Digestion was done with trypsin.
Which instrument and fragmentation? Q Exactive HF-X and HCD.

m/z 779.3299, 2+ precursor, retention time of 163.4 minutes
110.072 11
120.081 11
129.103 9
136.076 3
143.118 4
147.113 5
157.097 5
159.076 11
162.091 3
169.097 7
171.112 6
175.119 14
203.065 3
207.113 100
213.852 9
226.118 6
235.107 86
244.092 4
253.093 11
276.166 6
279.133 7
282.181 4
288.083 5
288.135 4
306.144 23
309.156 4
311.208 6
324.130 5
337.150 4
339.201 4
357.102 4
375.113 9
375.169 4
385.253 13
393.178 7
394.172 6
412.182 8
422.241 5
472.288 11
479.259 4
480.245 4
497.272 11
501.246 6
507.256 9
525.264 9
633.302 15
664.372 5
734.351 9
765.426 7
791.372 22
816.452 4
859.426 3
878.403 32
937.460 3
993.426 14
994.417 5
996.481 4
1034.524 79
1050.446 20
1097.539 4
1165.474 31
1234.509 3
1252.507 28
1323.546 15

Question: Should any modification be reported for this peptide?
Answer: Yes. Modification entry: carboxymethylation on C11.

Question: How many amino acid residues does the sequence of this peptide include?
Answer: The peptide is 15 residues long.

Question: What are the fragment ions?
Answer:
mz,ion
175.119,y1
385.253,y3
472.288,y4
633.302,y5
734.351,y6
791.372,y7
878.403,y8
993.426,y9
1050.446,y10
1165.474,y11
1252.507,y12
1323.546,y13
235.107,b2
306.144,b3
393.178,b4
1234.509,y12-H2O
288.135,b3-H2O
375.169,b4-H2O
207.113,a2
159.076,internal-AS
203.065,internal-SD
288.083,internal-DGD
375.113,internal-SDGD
120.081,imm F

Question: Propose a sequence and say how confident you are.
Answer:
* SFASDGDSGTC[Carboxymethyl]SPLR (0.99)